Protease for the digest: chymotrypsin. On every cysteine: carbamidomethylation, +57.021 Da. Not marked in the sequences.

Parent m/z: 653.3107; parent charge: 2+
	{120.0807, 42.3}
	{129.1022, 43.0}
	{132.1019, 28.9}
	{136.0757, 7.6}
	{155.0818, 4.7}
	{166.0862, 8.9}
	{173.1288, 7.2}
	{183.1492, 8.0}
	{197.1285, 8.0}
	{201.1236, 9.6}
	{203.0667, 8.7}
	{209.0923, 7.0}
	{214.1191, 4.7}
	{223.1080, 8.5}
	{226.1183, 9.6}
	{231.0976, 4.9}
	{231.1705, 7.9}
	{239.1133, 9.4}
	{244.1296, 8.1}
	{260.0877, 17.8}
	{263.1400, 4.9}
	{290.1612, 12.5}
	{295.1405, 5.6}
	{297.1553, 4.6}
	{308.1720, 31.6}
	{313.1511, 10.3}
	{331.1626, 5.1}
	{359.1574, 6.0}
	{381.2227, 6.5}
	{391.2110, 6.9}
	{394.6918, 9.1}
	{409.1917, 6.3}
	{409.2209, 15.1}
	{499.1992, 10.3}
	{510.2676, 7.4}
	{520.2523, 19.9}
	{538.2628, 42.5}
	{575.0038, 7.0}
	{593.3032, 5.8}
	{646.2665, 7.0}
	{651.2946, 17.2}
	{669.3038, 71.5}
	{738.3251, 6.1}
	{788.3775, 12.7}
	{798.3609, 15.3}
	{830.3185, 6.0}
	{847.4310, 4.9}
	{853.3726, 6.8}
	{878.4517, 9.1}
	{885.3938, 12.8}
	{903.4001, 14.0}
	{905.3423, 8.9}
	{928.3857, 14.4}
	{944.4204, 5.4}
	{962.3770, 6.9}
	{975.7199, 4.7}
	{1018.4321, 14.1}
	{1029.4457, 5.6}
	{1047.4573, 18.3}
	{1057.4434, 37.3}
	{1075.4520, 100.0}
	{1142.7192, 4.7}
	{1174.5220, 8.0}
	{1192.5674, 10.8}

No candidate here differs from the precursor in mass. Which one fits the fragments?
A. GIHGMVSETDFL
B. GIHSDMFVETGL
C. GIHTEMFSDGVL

The answer is C, GIHTEMFSDGVL.

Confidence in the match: 99%
Interpreted peaks:
132.1019  y1
231.1705  y2
308.1720  b3
409.2209  b4
538.2628  b5
669.3038  b6
903.4001  b8
1018.4321  b9
1075.4520  b10
1174.5220  b11
290.1612  b3-H2O
391.2110  b4-H2O
520.2523  b5-H2O
651.2946  b6-H2O
798.3609  b7-H2O
885.3938  b8-H2O
1057.4434  b10-H2O
381.2227  a4
510.2676  a5
1047.4573  a10
203.0667  int SD
231.0976  int TE
239.1133  int HT
260.0877  int SDG
359.1574  int SDGV
499.1992  int HTEM
120.0807  immonium F